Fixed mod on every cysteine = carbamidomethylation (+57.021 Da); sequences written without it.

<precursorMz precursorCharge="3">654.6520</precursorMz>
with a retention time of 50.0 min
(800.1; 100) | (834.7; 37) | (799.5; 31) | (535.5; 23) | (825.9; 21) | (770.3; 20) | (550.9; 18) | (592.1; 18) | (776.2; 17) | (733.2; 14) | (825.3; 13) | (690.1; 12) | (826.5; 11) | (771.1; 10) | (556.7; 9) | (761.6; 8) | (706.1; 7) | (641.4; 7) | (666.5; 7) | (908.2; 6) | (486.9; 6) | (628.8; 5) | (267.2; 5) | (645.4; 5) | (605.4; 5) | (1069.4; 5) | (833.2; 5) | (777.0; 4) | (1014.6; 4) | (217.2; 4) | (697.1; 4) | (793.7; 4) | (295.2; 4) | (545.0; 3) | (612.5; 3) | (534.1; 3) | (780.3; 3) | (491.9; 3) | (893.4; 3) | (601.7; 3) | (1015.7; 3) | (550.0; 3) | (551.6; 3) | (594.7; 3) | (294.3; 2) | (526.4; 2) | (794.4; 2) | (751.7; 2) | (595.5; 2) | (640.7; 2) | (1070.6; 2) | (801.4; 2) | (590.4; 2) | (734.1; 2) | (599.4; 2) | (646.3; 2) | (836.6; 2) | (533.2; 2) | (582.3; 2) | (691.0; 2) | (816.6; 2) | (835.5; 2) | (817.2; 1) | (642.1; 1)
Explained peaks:
1069.4  y8
535.5  y8++
592.1  y9++
641.4  y10++
706.1  y11++
770.3  y12++
834.7  y13++
556.7  y13+++
908.2  y14++
295.2  b2
780.3  b6
893.4  b7
825.3  y13-H2O++
550.9  y13-H2O+++
267.2  a2
1070.6  y8 iso1
Candidate peptides:
#1 FFQEEVIPHHTEWEK(+6) [0.99]
Chemical formula: C86[13C]6H126N22O26 | Bonds covered: 7 of 14 | Protein: Long-chain specific acyl-CoA dehydrogenase, mitochondrial (Acadl, P51174) | Protein's organism: Mus musculus | Observed mass: 1960.934 Da

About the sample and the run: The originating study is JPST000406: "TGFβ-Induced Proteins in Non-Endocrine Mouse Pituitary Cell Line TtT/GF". organism=Mus musculus. Recorded for this sample: strain: TtT/GF; material: cultured cells; silac mix: vehicle (light) and TGFβ (heavy); fraction: fraction 5. Enzymatic digestion was performed using trypsin. The experiment used LTQ Orbitrap as its mass spectrometer. Low-resolution MS/MS; allow 0.5 m/z on fragment masses.